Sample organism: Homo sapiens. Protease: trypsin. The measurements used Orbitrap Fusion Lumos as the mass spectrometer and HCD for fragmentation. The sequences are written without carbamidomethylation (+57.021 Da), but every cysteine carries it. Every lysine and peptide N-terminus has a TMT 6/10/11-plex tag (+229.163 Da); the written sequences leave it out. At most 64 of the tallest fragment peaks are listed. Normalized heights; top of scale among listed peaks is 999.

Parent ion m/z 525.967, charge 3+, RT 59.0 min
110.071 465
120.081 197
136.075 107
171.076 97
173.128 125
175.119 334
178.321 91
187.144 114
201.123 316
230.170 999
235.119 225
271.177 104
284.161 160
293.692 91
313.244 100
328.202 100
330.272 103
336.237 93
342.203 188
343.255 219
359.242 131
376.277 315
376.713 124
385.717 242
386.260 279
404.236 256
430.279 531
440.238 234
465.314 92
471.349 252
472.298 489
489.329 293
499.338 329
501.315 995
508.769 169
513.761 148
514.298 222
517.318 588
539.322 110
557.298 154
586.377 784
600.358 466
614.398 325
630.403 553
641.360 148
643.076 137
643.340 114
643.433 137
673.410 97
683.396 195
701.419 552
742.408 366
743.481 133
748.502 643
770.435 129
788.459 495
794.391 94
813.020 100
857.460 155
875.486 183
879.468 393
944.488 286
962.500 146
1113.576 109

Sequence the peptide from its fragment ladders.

In neutral form, the 3+ precursor at m/z 525.967 has a mass of 1574.879 Da.

y-ion series, C-terminus onward, starting at 19.018 (water plus a proton):
y1 175.119: +156.101 = R
y3 359.242: +184.123 = a gap that fits A + L/I (order open)
y4 430.279: +71.037 = A
y5 501.315: +71.036 = A
y6 614.398: +113.083 = L/I
y7 701.419: +87.021 = S
y8 788.459: +87.040 = S
y9 875.486: +87.027 = S
From the final y ion to the whole peptide (MH+): 700.40 = a gap, left open

Here is the b series, read from the N-terminus and starting from a proton (1.007):
b1 343.255: +342.248 = L/I with the terminal +229.16
b2 472.298: +129.043 = E
b3 600.358: +128.060 = Q
b 962.500: +362.142 = a gap, left open

Joining the ladders at b 600.358 and y 875.486: 101.05 = T

The steps fix LEQTSSSLAA<gap 184.123>R, where a mass stands for residues that they leave open. Each L may be isoleucine.

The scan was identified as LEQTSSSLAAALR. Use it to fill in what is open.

Gap 184.123 -> AL (184.121)
Total: 1574.883 Da calculated, 1574.879 Da from the precursor.

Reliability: high
Marked peaks: y1 175.119; y3 359.242; y4 430.279; y5 501.315; y6 614.398; y7 701.419; y8 788.459; y9 875.486; b1 343.255; b2 472.298; b3 600.358; b7 962.500; y2-NH3 271.177; b4-H2O 683.396; b5-H2O 770.435; b6-H2O 857.460; b7-H2O 944.488; tag ion 230.170